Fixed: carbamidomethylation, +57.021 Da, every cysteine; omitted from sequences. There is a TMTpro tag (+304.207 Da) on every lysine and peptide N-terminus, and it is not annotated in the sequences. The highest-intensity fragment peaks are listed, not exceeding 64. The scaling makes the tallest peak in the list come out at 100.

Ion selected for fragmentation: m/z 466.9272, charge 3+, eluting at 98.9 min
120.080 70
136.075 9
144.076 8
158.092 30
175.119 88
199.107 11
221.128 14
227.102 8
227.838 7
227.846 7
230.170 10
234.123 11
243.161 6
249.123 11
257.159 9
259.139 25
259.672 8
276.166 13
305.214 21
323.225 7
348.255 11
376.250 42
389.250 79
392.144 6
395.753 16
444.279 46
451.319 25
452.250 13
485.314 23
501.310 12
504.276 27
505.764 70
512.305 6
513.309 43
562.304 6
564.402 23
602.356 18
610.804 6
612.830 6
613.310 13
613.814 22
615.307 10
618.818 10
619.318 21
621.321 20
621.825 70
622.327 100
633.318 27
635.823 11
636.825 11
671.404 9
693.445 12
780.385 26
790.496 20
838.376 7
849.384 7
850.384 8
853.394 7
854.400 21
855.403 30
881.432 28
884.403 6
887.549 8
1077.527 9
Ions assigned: 175.119: y1 | 389.250: y3 | 120.080: imm(F) | 505.764: b6++ | 158.092: y1-NH3 | 881.432: y7 | 633.318: y5 | 504.276: y4 | 780.385: y6 | 259.139: y2-NH3 | 305.214: intact tag | 602.356: b3-NH3 | 276.166: y2 | 501.310: b2-NH3 | 615.307: y5-H2O | 259.672: b2++ | 612.830: b8++ | 562.304: b7++ | 392.144: internal FED
Leading candidate: GRTFEDITR [99%]
Chemical formula: C54[13C]7H100N16[15N]2O19
Share of listed intensity explained: 42%
Backbone bonds with an ion: 7 of 8

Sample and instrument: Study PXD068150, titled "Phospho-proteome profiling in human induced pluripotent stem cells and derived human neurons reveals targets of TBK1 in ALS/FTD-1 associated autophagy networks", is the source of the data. Sampled organism(s): Homo sapiens. Sample details: method: TMTpro 18-plex, Orbitrap HCD MS2. Peptides were produced with trypsin as the protease. Fragmentation = HCD.